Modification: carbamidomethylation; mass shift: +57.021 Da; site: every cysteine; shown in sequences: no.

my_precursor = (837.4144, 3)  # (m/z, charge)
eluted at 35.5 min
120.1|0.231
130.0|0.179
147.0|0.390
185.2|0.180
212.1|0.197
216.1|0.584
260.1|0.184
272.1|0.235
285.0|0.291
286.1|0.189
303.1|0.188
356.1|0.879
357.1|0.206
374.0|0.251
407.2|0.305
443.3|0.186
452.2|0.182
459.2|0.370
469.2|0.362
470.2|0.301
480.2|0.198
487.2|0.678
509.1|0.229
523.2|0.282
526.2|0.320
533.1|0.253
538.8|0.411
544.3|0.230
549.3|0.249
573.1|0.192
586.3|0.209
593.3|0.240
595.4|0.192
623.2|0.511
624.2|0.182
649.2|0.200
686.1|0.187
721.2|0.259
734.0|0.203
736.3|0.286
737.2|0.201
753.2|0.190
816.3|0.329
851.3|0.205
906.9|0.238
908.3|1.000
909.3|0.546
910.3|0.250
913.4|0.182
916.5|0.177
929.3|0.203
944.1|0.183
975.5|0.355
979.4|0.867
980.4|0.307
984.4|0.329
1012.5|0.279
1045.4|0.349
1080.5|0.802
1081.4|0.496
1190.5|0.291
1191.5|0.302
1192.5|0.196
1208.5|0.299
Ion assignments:
147.0  y1 +K
260.1  y2 +I
407.2  y3 +F
623.2  y5 +SE
736.3  y6 +I
851.3  y7 +D
908.3  y8 +G
979.4  y9 +A
1080.5  y10 +T
1208.5  y11 +Q
984.4  y17 2+
1012.5  y18 2+ +G
216.1  b2 +SQ
303.1  b3 +S
374.0  b4 +A
487.2  b5 +L
544.3  b6 +G
929.3  b9 +PCQ
595.4  b11 2+ +M(ox)L
130.0  y1-NH3
285.0  b3-H2O
356.1  b4-H2O
469.2  b5-H2O
586.3  b11-H2O 2+
120.1  F immonium
357.1  b4-H2O iso1
909.3  y8 iso1
980.4  y9 iso1
1081.4  y10 iso1
Plausible peptides:
- SQSALGPCQM(ox)LLQTAGDISEFIK, very high, 99%
Calculated mass: 2509.2193 Da | Precursor error: +0.8 ppm | Source protein: Integrator complex subunit 4 (IntS4, Q9W3E1) | Measured neutral mass: 2509.221 Da

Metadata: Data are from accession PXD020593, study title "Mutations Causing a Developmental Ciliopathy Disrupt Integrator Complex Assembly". Species listed for the study: Drosophila melanogaster and Homo sapiens. Sample conditions: strain: S2. Protein cleavage by trypsin. The peptides were measured on Orbitrap Fusion. MS2 resolution: low (0.5 m/z tolerance).